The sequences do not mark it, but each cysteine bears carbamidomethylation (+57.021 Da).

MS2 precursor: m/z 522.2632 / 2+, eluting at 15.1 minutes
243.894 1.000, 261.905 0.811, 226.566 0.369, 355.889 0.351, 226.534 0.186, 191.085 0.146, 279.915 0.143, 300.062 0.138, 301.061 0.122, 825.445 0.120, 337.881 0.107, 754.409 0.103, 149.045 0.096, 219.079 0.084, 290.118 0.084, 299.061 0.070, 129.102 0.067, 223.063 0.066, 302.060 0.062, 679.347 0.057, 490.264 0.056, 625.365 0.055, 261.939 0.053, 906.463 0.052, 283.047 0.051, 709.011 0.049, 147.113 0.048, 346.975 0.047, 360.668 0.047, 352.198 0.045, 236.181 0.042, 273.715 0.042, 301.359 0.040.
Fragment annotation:
y1	147.113
y5	625.365
y6	754.409
y7	825.445
b2	219.079
b3	290.118
y1-H2O	129.102
a2	191.085
precursor-CH4SO++	490.264
Proposed sequence: M[+15.9949]AAEVEHIK 0.90
Modifications: oxidation on M1 | Error: +0.1 ppm | Observed mass: 1042.512 Da | Order not fixed by the main ion series: M1-A2, V5-I8

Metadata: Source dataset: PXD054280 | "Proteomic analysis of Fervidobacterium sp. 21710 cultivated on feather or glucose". Sample conditions: organism: Fervidobacterium sp; strain: DSM 21710; genome: CP126500. Cleaved with trypsin. Instrument used: Orbitrap Exploris 480.